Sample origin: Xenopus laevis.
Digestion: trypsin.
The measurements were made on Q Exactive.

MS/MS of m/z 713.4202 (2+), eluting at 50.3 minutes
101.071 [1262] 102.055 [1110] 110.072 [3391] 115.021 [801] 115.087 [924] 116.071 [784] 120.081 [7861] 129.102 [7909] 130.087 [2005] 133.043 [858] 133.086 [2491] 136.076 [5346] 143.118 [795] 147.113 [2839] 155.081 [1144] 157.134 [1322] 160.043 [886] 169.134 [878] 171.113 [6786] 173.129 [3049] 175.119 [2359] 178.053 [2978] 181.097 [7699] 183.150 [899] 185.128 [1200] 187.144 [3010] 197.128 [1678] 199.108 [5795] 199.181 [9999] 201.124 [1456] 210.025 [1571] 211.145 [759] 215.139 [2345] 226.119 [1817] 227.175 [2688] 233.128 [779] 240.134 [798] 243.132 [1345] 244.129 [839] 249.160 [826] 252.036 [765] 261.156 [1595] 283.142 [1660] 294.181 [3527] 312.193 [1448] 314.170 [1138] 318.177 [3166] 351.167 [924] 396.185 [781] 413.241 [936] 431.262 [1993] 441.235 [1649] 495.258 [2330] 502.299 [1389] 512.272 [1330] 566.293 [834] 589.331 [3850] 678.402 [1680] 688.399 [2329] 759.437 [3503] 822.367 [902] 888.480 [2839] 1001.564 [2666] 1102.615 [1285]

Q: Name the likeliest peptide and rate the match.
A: {"ILPTLEAVSALGNK": "firm, 99%"}

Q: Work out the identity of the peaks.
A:
102.055 → immonium E
129.102 → y1-H2O
130.087 → y1-NH3
147.113 → y1
199.181 → a2
227.175 → b2
244.129 → y2-NH3
261.156 → y2
294.181 → int. LPT-H2O
312.193 → int. LPT
314.170 → int. LEA
318.177 → y3
413.241 → int. LEAV
431.262 → y4
441.235 → int. PTLE
502.299 → y5
512.272 → int. PTLEA
589.331 → y6
688.399 → y7
759.437 → y8
888.480 → y9
1001.564 → y10
1102.615 → y11

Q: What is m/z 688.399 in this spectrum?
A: The ion y7 accounts for m/z 688.399: the last 7 residues (VSALGNK), charge 1+.